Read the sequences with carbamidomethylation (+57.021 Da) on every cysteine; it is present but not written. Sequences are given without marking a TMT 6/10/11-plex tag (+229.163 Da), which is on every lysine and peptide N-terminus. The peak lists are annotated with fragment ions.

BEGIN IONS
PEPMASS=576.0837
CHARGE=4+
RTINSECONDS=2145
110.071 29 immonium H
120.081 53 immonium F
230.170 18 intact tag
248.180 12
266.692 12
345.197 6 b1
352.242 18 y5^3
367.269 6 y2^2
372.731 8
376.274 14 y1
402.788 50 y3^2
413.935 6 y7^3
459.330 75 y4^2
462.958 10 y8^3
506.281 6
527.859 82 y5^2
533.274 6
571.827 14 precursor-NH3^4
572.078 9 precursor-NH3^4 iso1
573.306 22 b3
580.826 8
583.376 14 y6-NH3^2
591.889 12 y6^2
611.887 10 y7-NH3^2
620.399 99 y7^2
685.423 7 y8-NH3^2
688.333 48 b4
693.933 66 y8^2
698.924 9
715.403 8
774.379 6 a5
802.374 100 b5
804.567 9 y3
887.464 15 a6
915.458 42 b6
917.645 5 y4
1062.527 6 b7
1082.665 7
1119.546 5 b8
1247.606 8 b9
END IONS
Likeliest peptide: DLDDNLFGQHLAKK
P(correct): 99%
Competing matches: -
Mods: only the fixed ones
Chemical formula: C95[13C]12H172N23[15N]3O29
Monoisotopic mass: 2300.3097 Da
Error: -1.7 ppm
Explained intensity: 92%
Bonds covered: 12 of 13
Taxon: Homo sapiens
Precursor neutral mass: 2300.306 Da

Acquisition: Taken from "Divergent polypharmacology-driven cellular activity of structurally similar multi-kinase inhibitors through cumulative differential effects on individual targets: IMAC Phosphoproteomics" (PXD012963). The biological material was derived from Homo sapiens. Sample conditions: strain: NCI-H1155; material: cells; health: lung cancer cell line; dose: 1 µM; time: 3 h; extract: IMAC phosphopeptide enrichment; tmt channels: DMSO vehicle, foretinib, cabozantinib (duplicates each). Enzyme used for proteolysis: trypsin. MS instrument: Q Exactive.